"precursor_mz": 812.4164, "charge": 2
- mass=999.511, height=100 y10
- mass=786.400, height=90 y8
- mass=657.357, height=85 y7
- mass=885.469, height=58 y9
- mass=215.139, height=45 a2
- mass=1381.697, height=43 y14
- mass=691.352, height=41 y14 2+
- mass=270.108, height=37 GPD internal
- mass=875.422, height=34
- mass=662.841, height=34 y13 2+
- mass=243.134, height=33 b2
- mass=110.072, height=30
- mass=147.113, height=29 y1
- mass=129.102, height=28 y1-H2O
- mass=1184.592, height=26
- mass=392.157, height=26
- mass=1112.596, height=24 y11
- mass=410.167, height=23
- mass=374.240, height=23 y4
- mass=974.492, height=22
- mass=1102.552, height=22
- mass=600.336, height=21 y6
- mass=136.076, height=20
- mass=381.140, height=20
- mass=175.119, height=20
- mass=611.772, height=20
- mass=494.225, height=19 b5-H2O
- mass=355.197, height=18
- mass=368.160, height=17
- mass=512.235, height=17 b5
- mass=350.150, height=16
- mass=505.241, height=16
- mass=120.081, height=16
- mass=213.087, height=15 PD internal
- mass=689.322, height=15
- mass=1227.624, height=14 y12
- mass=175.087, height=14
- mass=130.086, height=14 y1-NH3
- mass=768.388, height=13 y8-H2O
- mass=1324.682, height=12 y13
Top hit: IEGPDLNVEGPEGGLK, probability 99%
Molecular formula: C70H114N18O26
Precursor mass error: +1.9 ppm
Share of listed intensity explained: 68%
Taxon: Homo sapiens

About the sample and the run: The material is from Homo sapiens. Experimental condition: material: saliva; clinical group: healthy; fraction: 1. Fragmentation used: HCD.